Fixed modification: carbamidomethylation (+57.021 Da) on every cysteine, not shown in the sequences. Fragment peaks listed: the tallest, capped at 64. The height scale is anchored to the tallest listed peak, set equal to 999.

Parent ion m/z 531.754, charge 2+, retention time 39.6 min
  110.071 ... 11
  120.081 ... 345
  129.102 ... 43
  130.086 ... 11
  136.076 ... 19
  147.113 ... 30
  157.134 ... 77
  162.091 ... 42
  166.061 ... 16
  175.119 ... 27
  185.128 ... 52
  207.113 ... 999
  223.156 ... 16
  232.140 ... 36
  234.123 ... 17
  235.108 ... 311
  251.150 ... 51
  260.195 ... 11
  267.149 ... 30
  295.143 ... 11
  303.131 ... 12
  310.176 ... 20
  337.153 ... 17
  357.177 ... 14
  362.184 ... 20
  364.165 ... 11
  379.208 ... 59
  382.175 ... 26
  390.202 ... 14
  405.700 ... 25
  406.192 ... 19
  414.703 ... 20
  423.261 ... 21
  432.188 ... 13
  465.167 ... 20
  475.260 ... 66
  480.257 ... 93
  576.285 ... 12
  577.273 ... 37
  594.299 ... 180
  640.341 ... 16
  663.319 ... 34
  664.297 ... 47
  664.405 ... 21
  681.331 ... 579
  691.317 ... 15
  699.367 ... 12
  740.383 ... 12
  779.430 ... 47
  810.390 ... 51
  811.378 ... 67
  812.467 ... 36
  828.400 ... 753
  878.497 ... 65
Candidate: SFFSNTFGR
Certainty: 99%
Lower-ranked matches: none
Modifications: none | Chemical formula: C49H67N13O14 | Theoretical neutral mass: 1061.4930 Da | Explained intensity: 82% | Cleavages seen: 7 of 8
Peak annotations: imm F at 120.081 | y1 at 175.119 | a2 at 207.113 | y2 at 232.140 | b2 at 235.108 | FF-28 internal at 267.149 | FF internal at 295.143 | SNT internal at 303.131 | y3-17 at 362.184 | b3-18 at 364.165 | y3 at 379.208 | b3 at 382.175 | y7-18^2+ at 405.700 | y7-17^2+ at 406.192 | y7^2+ at 414.703 | y4 at 480.257 | y5-18 at 576.285 | y5-17 at 577.273 | y5 at 594.299 | y6-18 at 663.319 | y6 at 681.331 | y7-18 at 810.390 | y7-17 at 811.378 | y7 at 828.400

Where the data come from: Recorded for this sample: run type: standard. The peptide ions were fragmented by HCD. The peptides are synthetic standards.